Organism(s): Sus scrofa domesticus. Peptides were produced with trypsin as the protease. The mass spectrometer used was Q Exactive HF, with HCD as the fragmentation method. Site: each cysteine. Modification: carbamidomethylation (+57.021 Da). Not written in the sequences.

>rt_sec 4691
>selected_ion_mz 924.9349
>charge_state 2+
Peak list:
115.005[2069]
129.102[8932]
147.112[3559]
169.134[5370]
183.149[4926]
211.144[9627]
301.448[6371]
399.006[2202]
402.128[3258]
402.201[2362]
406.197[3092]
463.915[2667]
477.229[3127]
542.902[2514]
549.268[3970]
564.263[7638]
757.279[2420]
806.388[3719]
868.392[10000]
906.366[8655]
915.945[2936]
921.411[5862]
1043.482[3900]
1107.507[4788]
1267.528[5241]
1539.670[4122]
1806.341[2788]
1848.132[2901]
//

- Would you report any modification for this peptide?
  None.

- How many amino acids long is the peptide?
  18 amino acid residues.

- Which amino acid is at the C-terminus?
  The residue is lysine (K).

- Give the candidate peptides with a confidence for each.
  LPVGSQCSVDLESASGDK (prob. 0.99)

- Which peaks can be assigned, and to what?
  y1-H2O at 129.102; y1 at 147.112; a2 at 183.149; b2 at 211.144; y4 at 406.197; y5 at 477.229; y6 at 564.263; y8 at 806.388; y17++ at 868.392; prec-H2O++ at 915.945; y9 at 921.411; b10 at 1043.482; y11 at 1107.507; y12 at 1267.528; y15 at 1539.670